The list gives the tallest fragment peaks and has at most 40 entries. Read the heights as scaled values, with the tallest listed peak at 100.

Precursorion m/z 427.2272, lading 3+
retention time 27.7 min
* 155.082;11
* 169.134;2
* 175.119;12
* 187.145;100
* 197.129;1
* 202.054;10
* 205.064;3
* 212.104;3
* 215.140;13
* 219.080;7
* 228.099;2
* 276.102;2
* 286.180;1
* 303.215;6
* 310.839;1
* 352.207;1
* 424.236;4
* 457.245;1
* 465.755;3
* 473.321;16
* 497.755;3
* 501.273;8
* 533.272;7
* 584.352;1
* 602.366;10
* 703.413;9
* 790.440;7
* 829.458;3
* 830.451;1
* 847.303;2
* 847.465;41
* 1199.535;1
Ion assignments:
a2: 187.145
y8: 847.465
y4: 473.321
b2: 215.140
y1: 175.119
y5: 602.366
y6: 703.413
y10-CH4SO^2: 501.273
y7: 790.440
internal-AM[Oxidation]: 219.080
y10^2: 533.272
y2: 303.215
y8^2: 424.236
y9^2: 497.755
y9-CH4SO^2: 465.755
y8-H2O: 829.458
internal-M[Oxidation]G: 205.064
internal-AM[Oxidation]G: 276.102
b3: 286.180
y6^2: 352.207
y5-H2O: 584.352
b2-H2O: 197.129
Candidate peptides:
#1 TIAM[Oxidation]GSTEGLKR (0.99)
PTMs: oxidation on M4
Share of listed intensity explained: 89%
Backbone bonds with an ion: 9 of 11
Precursor neutral mass: 1278.660 Da
Residues whose order the peaks leave open: T1-I2, G9-L10

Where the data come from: The peptides come from proteins digested with trypsin. The instrument was Q Exactive.